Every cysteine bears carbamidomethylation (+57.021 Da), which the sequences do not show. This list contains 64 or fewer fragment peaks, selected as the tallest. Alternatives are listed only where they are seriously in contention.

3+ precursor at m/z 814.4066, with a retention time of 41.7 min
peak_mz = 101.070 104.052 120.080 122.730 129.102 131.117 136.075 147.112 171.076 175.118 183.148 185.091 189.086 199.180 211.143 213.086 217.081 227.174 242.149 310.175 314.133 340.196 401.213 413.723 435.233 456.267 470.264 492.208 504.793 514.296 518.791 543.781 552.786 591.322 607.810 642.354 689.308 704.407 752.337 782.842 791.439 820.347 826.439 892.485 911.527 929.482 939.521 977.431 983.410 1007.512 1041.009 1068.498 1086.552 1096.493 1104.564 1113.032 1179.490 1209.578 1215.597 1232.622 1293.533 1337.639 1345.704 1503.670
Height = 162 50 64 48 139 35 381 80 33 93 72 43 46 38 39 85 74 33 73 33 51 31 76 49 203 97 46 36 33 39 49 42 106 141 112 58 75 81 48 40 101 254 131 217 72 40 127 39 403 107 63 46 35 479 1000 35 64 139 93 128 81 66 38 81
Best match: KGGETSEMYLIQPDTSIK(fo)PYR, 0.90
Explained intensity: 74% | Taxon: Mus musculus | Observed mass: 2440.198 Da | Order taken from the database: K1-E7, P19-Y20
Labelled peaks: 1104.564 y9, 1096.493 b10, 983.410 b9, 136.075 imm. Y, 820.347 b8, 892.485 y7, 435.233 y3, 101.070 imm. Q, 591.322 y4, 1209.578 b11, 1232.622 y10, 607.810 y10-H2O++, 1007.512 y8, 552.786 y9++, 791.439 y6, 1215.597 y10-NH3, 175.118 y1, 213.086 internal-PD, 704.407 y5, 689.308 b7, 217.081 internal-SE, 242.149 internal-IQ, 1337.639 b12, 314.133 internal-PDT, 104.052 imm. M, 189.086 internal-TS, 1068.498 a10, 185.091 internal-PD-CO, 543.781 y9-H2O++, 1345.704 y11, 199.180 internal-LI-CO, 492.208 b9++, 1086.552 y9-H2O, 227.174 internal-LI, 171.076 internal-TS-H2O

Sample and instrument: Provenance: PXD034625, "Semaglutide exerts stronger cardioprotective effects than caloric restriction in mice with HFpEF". Species of origin: Mus musculus. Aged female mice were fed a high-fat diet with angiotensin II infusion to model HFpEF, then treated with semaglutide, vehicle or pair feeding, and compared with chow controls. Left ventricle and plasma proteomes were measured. Sample details: material: blood plasma. Enzyme used for proteolysis: trypsin. Note that fragmentation was by HCD.